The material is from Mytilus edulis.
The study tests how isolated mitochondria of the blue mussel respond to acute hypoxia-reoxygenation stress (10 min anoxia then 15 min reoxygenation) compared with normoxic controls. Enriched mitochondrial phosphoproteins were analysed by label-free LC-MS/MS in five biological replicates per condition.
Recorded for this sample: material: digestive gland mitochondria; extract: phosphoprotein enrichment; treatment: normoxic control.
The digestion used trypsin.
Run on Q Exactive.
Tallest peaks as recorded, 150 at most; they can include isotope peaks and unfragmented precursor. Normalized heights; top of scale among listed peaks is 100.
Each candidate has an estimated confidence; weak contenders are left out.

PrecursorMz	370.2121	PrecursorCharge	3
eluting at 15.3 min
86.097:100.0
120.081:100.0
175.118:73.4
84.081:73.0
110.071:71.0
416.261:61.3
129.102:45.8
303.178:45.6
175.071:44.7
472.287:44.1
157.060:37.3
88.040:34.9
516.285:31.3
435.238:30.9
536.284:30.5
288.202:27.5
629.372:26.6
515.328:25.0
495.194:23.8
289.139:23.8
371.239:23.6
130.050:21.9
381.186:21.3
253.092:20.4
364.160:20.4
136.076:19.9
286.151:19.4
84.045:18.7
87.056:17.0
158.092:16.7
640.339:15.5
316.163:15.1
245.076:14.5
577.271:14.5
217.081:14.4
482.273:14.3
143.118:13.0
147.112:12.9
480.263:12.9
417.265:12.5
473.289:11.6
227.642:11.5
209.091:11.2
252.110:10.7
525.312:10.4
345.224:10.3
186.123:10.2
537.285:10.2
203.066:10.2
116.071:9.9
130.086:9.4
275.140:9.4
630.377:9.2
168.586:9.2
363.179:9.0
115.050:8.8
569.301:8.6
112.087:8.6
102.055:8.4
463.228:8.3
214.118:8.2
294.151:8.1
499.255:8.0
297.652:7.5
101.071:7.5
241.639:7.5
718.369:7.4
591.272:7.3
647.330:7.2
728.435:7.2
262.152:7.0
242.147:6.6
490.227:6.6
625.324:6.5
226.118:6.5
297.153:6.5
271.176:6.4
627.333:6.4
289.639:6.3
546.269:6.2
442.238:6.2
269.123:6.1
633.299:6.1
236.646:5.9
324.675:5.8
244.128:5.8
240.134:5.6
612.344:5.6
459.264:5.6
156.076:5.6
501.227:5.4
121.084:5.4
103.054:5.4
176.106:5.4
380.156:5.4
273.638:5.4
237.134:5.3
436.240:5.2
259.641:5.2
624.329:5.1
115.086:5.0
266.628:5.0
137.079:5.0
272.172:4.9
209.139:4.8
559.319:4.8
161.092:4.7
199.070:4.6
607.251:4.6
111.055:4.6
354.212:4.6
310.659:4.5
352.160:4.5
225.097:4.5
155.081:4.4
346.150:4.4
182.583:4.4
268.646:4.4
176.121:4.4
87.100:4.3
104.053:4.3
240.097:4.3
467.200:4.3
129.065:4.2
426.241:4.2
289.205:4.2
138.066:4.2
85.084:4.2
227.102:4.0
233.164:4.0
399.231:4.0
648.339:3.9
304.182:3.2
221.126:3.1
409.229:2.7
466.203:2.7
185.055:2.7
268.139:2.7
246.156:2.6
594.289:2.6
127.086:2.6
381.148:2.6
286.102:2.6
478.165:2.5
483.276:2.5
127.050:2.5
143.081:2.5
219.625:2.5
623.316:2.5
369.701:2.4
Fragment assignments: 175.118 (y1 +R) | 303.178 (y2 +Q) | 416.261 (y3 +L) | 515.328 (y4 +V) | 629.372 (y5 +N) | 728.435 (y6 +V) | 244.128 (b2 +KD) | 381.186 (b3 +H) | 297.652 (b5²⁺ +VN) | 158.092 (y1-NH3) | 286.151 (y2-NH3) | 399.231 (y3-NH3) | 612.344 (y5-NH3) | 226.118 (b2-H2O) | 227.102 (b2-NH3) | 363.179 (b3-H2O) | 364.160 (b3-NH3) | 182.583 (b3-NH3²⁺) | 463.228 (b4-NH3) | 577.271 (b5-NH3) | 289.139 (b5-NH3²⁺) | 352.160 (DHV internal) | 466.203 (DHVN internal) | 84.045 (Q-NH3 immonium) | 84.081 (K-NH3 immonium) | 86.097 (L/I immonium) | 87.056 (N immonium) | 88.040 (D immonium) | 101.071 (Q immonium) | 110.071 (H immonium) | 112.087 (R-NH3 immonium) | 85.084 (K-NH3 immonium isotope) | 87.100 (L/I immonium isotope) | 176.121 (y1 isotope) | 289.639 (b5-NH3²⁺ isotope) | 304.182 (y2 isotope) | 417.265 (y3 isotope) | 630.377 (y5 isotope)
Best hit: KDHVNVLQR
ID confidence: near certain
Competing matches: none in contention
Formula: C47H81N17O14
Calculated mass: 1107.6149 Da
Bonds covered: 7 of 8
Measured neutral mass: 1107.614 Da